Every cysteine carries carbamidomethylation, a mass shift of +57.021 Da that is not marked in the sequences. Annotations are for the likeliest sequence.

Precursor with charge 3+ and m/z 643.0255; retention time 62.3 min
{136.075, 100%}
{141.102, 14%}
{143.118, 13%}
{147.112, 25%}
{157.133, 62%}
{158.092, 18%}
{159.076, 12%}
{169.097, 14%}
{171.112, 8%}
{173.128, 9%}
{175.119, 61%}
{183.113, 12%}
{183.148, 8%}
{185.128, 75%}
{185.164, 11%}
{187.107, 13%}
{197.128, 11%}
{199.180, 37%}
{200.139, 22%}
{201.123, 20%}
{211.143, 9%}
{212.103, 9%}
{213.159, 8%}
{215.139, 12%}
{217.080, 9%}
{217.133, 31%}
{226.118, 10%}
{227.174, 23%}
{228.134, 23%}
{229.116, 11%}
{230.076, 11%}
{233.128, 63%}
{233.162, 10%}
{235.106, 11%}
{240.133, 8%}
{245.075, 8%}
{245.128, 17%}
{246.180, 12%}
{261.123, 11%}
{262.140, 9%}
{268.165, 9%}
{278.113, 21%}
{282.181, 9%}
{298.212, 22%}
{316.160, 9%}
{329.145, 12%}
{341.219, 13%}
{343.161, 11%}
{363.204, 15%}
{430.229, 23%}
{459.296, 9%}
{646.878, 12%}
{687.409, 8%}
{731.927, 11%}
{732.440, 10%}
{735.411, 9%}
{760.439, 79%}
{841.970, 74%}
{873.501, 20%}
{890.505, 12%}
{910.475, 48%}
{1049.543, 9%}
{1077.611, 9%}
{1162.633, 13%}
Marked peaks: Imm-Y 136.075; y(1)-NH3 158.092; y(1) 175.119; a(2) 217.133; internal GGI 228.134; b(2) 245.128; internal YGG 278.113; y(3)-NH3 316.160; internal GGII 341.219; y(11)++ 646.878; y(13)++ 731.927; y(14)++ 760.439; y(15)++ 841.970; y(16)++ 890.505; y(8) 910.475; y(9)-NH3 1049.543; y(10)-NH3 1162.633
Candidates, best first:
* FPYGGIILRPGFIYGTR (90%)
Modified residues: none
Elemental formula: C94H139N23O21
Theoretical neutral mass: 1926.0516 Da
Error: +1.6 ppm
Intensity explained: 42%
Bonds covered: 7 of 16
Observed mass: 1926.055 Da

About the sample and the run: Peptides were generated by digestion with trypsin. Ion dissociation was performed by HCD.